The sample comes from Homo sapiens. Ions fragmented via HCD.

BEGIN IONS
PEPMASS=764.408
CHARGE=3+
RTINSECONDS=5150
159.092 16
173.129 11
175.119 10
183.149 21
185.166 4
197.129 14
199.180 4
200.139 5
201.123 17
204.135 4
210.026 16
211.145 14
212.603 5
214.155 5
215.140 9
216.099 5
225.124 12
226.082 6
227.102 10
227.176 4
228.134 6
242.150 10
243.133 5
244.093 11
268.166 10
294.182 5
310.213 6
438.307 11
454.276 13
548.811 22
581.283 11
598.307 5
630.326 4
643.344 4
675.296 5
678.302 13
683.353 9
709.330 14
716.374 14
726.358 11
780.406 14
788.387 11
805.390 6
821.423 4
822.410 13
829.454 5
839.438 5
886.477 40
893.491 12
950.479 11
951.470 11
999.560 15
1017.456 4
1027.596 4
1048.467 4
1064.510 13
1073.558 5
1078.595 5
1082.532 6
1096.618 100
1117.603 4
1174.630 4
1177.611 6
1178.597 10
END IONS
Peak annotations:
ion	m/z
y2	204.135
y4	454.276
y6	716.374
y7	829.454
y8	886.477
y9	999.560
y10	1096.618
y10++	548.811
b2	242.150
b6	726.358
b7	839.438
b9	1082.532
y10-H2O	1078.595
y19-NH3++	1073.558
b2-NH3	225.124
b6-NH3	709.330
b7-H2O	821.423
b7-NH3	822.410
b8-H2O	950.479
b8-NH3	951.470
b9-H2O	1064.510
b10-H2O	1177.611
b10-NH3	1178.597
a2	214.155
internal LP-CO	183.149
internal NL-CO	200.139
internal LP	211.145
internal LE-CO	215.140
internal EN-CO	216.099
internal EN-H2O	226.082
internal NL	228.134
internal LE	243.133
internal EN	244.093
internal PLG	268.166
internal PLGIFD	643.344
Matches:
  QLQNNQLENLPLGIFDHLGK - 99%
Formula: C102H163N29O31 | Theoretical neutral mass: 2290.2070 Da | Matched intensity: 65% | Protein match: Leucine-rich repeat-containing protein 15 (LRRC15, Q8TF66)